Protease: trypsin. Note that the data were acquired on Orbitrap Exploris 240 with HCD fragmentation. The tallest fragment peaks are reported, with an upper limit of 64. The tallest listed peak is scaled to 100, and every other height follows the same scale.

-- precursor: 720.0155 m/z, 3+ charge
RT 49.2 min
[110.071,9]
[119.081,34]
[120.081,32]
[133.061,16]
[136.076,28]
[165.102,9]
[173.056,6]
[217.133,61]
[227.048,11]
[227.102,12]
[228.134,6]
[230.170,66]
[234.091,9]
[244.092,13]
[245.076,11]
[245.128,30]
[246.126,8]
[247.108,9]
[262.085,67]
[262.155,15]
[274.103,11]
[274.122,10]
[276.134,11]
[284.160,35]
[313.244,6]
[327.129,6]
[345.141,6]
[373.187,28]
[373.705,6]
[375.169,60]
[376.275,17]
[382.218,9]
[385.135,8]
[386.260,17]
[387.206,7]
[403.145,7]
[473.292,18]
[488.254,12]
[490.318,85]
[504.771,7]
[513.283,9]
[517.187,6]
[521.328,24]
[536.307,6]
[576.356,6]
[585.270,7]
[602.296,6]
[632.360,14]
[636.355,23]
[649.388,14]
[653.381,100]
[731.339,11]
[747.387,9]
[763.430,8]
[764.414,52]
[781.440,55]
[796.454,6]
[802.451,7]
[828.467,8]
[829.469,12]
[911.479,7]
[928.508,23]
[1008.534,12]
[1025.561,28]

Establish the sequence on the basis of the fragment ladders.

Precursor m/z 720.0155, charge 3+, neutral mass 2157.025 Da.

Start at 19.018 (water plus a proton) and follow the y series from the C-terminus:
y1 133.061: +114.043 = N
y2 490.318: +357.257 = K(+229.16)
y3 653.381: +163.063 = Y
y4 781.440: +128.059 = Q
y5 928.508: +147.068 = F
y6 1025.561: +97.053 = P
Intact peptide (MH+) less the final y ion: 1132.47 = a gap, not read here

b ions: N-terminus first, starting mass one proton (1.007):
b2 262.085: +261.078 = a gap that fits C(+57.02) + T, or M(+15.99) + N (order open)
b3 375.169: +113.084 = L/I
b4 488.254: +113.085 = L/I
b5 602.296: +114.042 = N
b6 731.339: +129.043 = E

Given the precursor mass, the b ion at 731.339 and the y ion at 1025.561 break bonds that are 402.14 apart: a gap, not read here

So far the sequence reads {261.078}LLNE{402.14}PFQYK[TMT6plex]N, with masses in place of the unread parts. L = Leu or Ile.

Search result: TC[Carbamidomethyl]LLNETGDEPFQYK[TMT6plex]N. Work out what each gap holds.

261.078: TC[Carbamidomethyl], 261.078 by calculation
402.14: TGDE, 402.139 by calculation
Peptide mass: 2157.025 Da (calculated).

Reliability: very strong, 99%
Peaks accounted for: y1 at 133.061 | y2 at 490.318 | y3 at 653.381 | y4 at 781.440 | y5 at 928.508 | y6 at 1025.561 | y6++ at 513.283 | b2 at 262.085 | b3 at 375.169 | b4 at 488.254 | b5 at 602.296 | b6 at 731.339 | y2-NH3 at 473.292 | y3-NH3 at 636.355 | y4-H2O at 763.430 | y4-NH3 at 764.414 | y5-NH3 at 911.479 | y6-NH3 at 1008.534 | y6-NH3++ at 504.771 | b5-NH3 at 585.270 | a2 at 234.091 | internal GD at 173.056 | internal PF-CO at 217.133 | internal EP at 227.102 | internal LN at 228.134 | internal NE at 244.092 | internal DE at 245.076 | internal PF at 245.128 | internal C[Carbamidomethyl]L-CO at 246.126 | internal TGD at 274.103 | internal C[Carbamidomethyl]L at 274.122 | internal FQ at 276.134 | internal NET-H2O at 327.129 | internal NET at 345.141 | internal PFQ at 373.187 | internal C[Carbamidomethyl]LL at 387.206 | internal ETGD at 403.145 | internal YK[TMT6plex] at 521.328 | internal QYK[TMT6plex] at 649.388 | internal FQYK[TMT6plex] at 796.454 | imm(F) at 120.081 | imm(Y) at 136.076 | whole tag at 230.170